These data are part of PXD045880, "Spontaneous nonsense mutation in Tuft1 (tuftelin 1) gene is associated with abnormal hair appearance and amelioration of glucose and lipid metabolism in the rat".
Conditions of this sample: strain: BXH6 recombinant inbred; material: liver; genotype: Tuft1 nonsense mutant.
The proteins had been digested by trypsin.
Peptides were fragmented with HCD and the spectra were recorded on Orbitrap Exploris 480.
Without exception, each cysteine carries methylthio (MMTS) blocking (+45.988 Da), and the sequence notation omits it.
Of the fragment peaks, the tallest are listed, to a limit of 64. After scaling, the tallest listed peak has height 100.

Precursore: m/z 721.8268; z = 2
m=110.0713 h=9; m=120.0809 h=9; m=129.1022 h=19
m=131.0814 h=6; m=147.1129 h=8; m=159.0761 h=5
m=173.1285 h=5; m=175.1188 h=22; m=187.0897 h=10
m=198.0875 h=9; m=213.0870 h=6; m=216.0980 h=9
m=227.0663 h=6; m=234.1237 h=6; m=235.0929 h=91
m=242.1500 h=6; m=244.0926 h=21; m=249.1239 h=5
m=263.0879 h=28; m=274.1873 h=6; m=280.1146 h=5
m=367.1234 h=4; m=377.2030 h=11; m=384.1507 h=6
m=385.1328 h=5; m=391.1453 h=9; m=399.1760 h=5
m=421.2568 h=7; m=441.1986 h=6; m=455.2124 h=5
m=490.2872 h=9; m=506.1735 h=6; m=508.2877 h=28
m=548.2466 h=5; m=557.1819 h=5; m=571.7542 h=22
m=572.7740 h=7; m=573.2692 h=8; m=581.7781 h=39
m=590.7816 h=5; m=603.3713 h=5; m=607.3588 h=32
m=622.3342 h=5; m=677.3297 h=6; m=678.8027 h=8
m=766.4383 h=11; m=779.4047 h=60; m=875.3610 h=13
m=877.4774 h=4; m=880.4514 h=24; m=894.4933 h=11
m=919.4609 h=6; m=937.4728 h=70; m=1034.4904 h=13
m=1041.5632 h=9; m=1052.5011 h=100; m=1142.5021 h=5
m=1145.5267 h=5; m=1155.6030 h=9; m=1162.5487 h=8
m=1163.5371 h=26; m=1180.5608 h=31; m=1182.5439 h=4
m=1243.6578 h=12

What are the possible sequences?
CLQDGTGDVSFVR
Certainty: secure

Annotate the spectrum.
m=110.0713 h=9 unknown; m=120.0809 h=9 imm F; m=129.1022 h=19 unknown
m=131.0814 h=6 int GT-CO; m=147.1129 h=8 unknown; m=159.0761 h=5 int GT
m=173.1285 h=5 unknown; m=175.1188 h=22 y1; m=187.0897 h=10 unknown
m=198.0875 h=9 int GTG-H2O; m=213.0870 h=6 unknown; m=216.0980 h=9 int GTG
m=227.0663 h=6 unknown; m=234.1237 h=6 unknown; m=235.0929 h=91 a2
m=242.1500 h=6 int LQ; m=244.0926 h=21 int QD; m=249.1239 h=5 unknown
m=263.0879 h=28 b2; m=274.1873 h=6 y2; m=280.1146 h=5 unknown
m=367.1234 h=4 unknown; m=377.2030 h=11 unknown; m=384.1507 h=6 unknown
m=385.1328 h=5 unknown; m=391.1453 h=9 b3; m=399.1760 h=5 unknown
m=421.2568 h=7 y3; m=441.1986 h=6 unknown; m=455.2124 h=5 unknown
m=490.2872 h=9 unknown; m=506.1735 h=6 b4; m=508.2877 h=28 y4
m=548.2466 h=5 unknown; m=557.1819 h=5 unknown; m=571.7542 h=22 unknown
m=572.7740 h=7 unknown; m=573.2692 h=8 unknown; m=581.7781 h=39 y11-H2O++
m=590.7816 h=5 y11++; m=603.3713 h=5 unknown; m=607.3588 h=32 y5
m=622.3342 h=5 unknown; m=677.3297 h=6 unknown; m=678.8027 h=8 unknown
m=766.4383 h=11 unknown; m=779.4047 h=60 y7; m=875.3610 h=13 unknown
m=877.4774 h=4 unknown; m=880.4514 h=24 y8; m=894.4933 h=11 unknown
m=919.4609 h=6 y9-H2O; m=937.4728 h=70 y9; m=1034.4904 h=13 y10-H2O
m=1041.5632 h=9 unknown; m=1052.5011 h=100 y10; m=1142.5021 h=5 unknown
m=1145.5267 h=5 unknown; m=1155.6030 h=9 unknown; m=1162.5487 h=8 y11-H2O
m=1163.5371 h=26 y11-NH3; m=1180.5608 h=31 y11; m=1182.5439 h=4 unknown
m=1243.6578 h=12 unknown

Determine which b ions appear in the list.
b2, b3 and b4.

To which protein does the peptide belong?
Inhibitor of carbonic anhydrase (Inhca, A0ABK0LXQ3), residues 321 to 333 (other genes whose proteins hold it: 1).